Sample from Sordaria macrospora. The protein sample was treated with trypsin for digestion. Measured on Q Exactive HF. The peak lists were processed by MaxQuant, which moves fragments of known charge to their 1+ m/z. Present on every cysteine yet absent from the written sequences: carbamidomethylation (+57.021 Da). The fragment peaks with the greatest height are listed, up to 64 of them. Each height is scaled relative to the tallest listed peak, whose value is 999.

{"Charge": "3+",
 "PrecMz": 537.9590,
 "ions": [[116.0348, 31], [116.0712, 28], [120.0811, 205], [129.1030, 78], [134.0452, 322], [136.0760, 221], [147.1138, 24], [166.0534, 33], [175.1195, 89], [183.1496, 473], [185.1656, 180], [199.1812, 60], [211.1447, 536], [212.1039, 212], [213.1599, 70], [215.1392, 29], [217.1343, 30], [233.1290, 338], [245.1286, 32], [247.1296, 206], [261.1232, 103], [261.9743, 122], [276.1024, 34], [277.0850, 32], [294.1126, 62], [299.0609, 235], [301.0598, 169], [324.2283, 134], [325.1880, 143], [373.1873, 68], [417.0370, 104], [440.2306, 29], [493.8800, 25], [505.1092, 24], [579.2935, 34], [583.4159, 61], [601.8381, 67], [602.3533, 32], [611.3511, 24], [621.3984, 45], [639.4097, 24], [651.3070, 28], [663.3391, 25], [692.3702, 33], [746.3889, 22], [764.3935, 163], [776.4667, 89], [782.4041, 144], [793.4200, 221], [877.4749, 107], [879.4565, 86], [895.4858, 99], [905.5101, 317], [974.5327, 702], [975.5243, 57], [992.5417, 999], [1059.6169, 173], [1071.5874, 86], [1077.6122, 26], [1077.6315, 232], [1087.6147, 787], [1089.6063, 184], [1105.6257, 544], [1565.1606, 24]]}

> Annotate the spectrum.
134.05 y1, 247.13 y2, 211.14 b2, 324.23 b3, 639.41 b6, 776.47 b7, 905.51 b8, 992.54 b9, 1105.63 b10, 601.84 b11++, 116.03 y1-H2O, 621.40 b6-H2O, 974.53 b9-H2O, 1087.61 b10-H2O, 183.15 a2, 1077.63 a10, 215.14 internal-IT, 233.13 internal-PY-CO, 261.12 internal-PY, 136.08 immonium Y

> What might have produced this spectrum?
PLITTIHESLPYID
Confidence: 99%
Competing matches: n/a